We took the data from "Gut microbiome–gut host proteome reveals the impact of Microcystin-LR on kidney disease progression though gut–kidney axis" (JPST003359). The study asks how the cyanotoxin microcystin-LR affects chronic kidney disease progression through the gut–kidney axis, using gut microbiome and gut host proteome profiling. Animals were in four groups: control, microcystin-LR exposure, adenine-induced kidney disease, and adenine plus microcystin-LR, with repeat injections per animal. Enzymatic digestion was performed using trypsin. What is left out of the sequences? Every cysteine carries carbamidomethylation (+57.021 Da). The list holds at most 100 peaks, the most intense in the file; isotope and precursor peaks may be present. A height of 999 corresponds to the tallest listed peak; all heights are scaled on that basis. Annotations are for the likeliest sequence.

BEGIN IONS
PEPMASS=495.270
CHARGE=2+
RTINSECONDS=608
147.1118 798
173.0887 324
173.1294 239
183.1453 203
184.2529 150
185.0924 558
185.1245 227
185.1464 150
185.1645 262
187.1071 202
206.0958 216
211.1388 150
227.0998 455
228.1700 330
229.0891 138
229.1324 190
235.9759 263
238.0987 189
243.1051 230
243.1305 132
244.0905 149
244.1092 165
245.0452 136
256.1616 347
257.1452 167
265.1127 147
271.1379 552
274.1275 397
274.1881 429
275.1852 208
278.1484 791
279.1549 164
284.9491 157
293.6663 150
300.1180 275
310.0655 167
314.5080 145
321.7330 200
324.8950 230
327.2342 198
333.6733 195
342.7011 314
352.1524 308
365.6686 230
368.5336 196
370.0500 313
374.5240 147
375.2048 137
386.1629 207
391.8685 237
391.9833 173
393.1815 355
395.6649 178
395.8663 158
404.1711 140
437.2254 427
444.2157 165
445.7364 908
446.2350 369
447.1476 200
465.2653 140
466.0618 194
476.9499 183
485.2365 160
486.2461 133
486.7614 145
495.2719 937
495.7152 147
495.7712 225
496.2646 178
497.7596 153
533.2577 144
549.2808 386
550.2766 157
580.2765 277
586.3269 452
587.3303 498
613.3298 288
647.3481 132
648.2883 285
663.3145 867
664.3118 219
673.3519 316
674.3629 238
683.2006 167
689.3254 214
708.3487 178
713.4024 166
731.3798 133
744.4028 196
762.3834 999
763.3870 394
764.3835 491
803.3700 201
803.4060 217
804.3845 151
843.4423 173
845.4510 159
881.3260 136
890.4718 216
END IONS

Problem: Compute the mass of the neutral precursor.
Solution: Subtract 1.00728 from the m/z and multiply the result by 2: 988.525 Da.

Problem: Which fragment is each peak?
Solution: {"147.1118": "y1", "278.1484": "y2", "393.1815": "y3", "549.2808": "y5", "663.3145": "y6", "762.3834": "y7", "890.4718": "y8", "445.7364": "y8++", "228.1700": "b2", "327.2342": "b3", "843.4423": "b8", "437.2254": "y8-NH3++", "211.1388": "b2-NH3", "486.7614": "precursor-NH3++", "495.2719": "precursor++", "271.1379": "internal-VNG", "386.1629": "internal-NGVD", "279.1549": "y2 iso1", "446.2350": "y8++ iso1", "495.7712": "precursor++ iso1", "496.2646": "precursor++ iso2", "550.2766": "y5 iso1", "664.3118": "y6 iso1", "763.3870": "y7 iso1"}

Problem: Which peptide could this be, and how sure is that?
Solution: VKVNGVDMK
Certainty: very strong, 99%

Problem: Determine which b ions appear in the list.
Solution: b2, b3 and b8.

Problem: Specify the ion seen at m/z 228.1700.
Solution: The peak at m/z 228.1700 is the ion b2, which here means the first 2 residues (VK), charge 1+.

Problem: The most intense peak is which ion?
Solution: m/z 762.3834 is y7: the last 7 residues (VNGVDMK), charge 1+.